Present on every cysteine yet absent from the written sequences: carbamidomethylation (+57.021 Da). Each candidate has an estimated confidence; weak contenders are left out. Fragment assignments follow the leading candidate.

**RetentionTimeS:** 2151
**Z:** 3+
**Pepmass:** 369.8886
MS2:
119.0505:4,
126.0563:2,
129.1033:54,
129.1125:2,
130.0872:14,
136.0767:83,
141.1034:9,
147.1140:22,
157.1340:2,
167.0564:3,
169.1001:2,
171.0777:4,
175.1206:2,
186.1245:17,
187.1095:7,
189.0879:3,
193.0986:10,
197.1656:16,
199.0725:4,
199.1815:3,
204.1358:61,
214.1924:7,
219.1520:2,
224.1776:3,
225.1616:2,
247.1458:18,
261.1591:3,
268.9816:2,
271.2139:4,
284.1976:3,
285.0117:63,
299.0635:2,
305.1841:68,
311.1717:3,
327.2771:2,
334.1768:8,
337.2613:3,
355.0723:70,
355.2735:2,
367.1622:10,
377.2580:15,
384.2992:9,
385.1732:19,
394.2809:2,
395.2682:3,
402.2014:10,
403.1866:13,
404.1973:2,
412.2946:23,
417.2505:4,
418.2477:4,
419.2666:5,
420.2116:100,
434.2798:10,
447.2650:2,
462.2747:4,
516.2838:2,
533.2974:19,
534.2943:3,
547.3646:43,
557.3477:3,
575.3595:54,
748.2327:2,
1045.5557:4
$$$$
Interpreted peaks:
ion	m/z
y(1)+ +K	147.1140
y(2)+ +G	204.1358
y(3)+ +T	305.1841
y(4)+ +N(deam)	420.2116
y(5)+ +I	533.2974
b(3)+ +KIL	355.2735
b(4)+ +G	412.2946
b(5)+ +Y	575.3595
y(1)-H2O+	129.1033
y(1)-NH3+	130.0872
y(2)-H2O+	186.1245
y(2)-NH3+	187.1095
y(4)-H2O+	402.2014
y(4)-NH3+	403.1866
b(2)-H2O+	224.1776
b(2)-NH3+	225.1616
b(3)-H2O+	337.2613
b(4)-H2O+	394.2809
b(4)-NH3+	395.2682
b(5)-H2O+	557.3477
a(2)+	214.1924
a(3)+	327.2771
a(4)+	384.2992
a(5)+	547.3646
ILG internal	284.1976
LGY internal	334.1768
ILGY internal	447.2650
Y immonium	136.0767
Peptide: KILGYIN(deam)TGK
Est. probability: 0.99
PTMs: deamidation on N7; Chemical formula: C51H86N12O15; Error: +9.4 ppm; Explained intensity: 67%; Bond coverage: 7 of 9; From protein: Aldehyde dehydrogenase, mitochondrial (ALDH2, P05091); Precursor neutral mass: 1106.644 Da

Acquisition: The analysed material came from Homo sapiens. The protease here was trypsin. Fragmented by HCD.